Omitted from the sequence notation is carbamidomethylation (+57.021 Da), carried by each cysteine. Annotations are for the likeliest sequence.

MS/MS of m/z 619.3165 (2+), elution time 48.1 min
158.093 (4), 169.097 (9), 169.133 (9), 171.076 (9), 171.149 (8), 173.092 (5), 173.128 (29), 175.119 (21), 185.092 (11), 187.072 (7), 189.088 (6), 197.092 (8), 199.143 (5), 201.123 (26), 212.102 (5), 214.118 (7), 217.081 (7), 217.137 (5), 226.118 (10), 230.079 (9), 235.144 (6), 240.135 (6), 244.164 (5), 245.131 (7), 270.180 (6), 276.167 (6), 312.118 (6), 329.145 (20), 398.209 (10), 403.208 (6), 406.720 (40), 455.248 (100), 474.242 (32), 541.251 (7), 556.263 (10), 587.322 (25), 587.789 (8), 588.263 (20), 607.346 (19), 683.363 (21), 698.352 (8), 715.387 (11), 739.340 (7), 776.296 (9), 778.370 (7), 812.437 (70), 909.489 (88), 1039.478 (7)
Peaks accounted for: 158.093 y_1-NH3 | 175.119 y_1 | 197.092 b_2-NH3 | 214.118 b_2 | 226.118 int. PQ | 230.079 int. ND | 312.118 b_3-NH3 | 329.145 b_3 | 398.209 y_7-NH3++ | 403.208 y_3 | 406.720 y_7++ | 455.248 y_8++ | 474.242 y_4 | 587.322 y_5 | 698.352 y_6-NH3 | 715.387 y_6 | 812.437 y_7 | 909.489 y_8
Best hit: VNDPPQLANNR
Probability: 99%
Next best: n/a
Monoisotopic mass: 1236.6211 Da
Matched intensity: 62%
Cleavages seen: 8 of 10
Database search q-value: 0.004
Neutral mass: 1236.618 Da

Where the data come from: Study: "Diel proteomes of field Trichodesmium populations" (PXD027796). Conditions of this sample: organism: Trichodesmium; material: colonies of mixed morphology; setting: open ocean surface, subtropical Atlantic; extract: SDS protein extract, tryptic digest. Protease used: trypsin. The data come from Q Exactive HF.